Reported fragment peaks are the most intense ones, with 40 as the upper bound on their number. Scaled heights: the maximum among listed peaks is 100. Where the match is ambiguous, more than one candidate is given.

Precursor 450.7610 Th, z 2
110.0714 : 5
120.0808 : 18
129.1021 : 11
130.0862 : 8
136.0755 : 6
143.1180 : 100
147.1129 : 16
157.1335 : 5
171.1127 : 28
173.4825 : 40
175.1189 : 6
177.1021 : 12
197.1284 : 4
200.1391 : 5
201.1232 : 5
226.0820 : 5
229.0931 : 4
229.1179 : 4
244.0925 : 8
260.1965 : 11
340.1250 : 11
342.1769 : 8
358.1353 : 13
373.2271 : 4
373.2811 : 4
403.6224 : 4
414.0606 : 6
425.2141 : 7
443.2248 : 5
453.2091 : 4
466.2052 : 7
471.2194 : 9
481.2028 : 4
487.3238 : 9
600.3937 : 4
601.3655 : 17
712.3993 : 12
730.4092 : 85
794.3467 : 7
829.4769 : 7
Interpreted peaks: 147.1129 y1+; 260.1965 y2+; 373.2811 y3+; 487.3238 y4+; 601.3655 y5+; 730.4092 y6+; 829.4769 y7+; 171.1127 b2+; 129.1021 y1-H2O+; 130.0862 y1-NH3+; 712.3993 y6-H2O+; 143.1180 a2+; 201.1232 int. VE-CO; 226.0820 int. EN-H2O; 229.0931 int. NN; 229.1179 int. VE; 244.0925 int. EN; 340.1250 int. ENN-H2O; 342.1769 int. NNL; 358.1353 int. ENN; 471.2194 int. ENNL
Leading candidate: AVENNLLK (very high)
PTMs: none
Chemical formula: C39H69N11O13
Calculated mass: 899.5076 Da
Backbone bonds with an ion: 7 of 7
Protein: Uncharacterized protein (CHLRE_02g099150v5, A8I1Y7)
Protein positions: 184-191
Species: Chlamydomonas reinhardtii
Neutral mass: 899.507 Da

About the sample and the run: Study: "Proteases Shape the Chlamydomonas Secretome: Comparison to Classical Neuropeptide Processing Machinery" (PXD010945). Organism of origin: Chlamydomonas reinhardtii. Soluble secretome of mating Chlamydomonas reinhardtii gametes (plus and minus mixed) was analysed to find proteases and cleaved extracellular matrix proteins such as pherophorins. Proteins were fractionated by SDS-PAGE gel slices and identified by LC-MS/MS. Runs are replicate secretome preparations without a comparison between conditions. The proteins had been digested by trypsin. For these measurements the instrument was Orbitrap Fusion and fragmentation was done by HCD.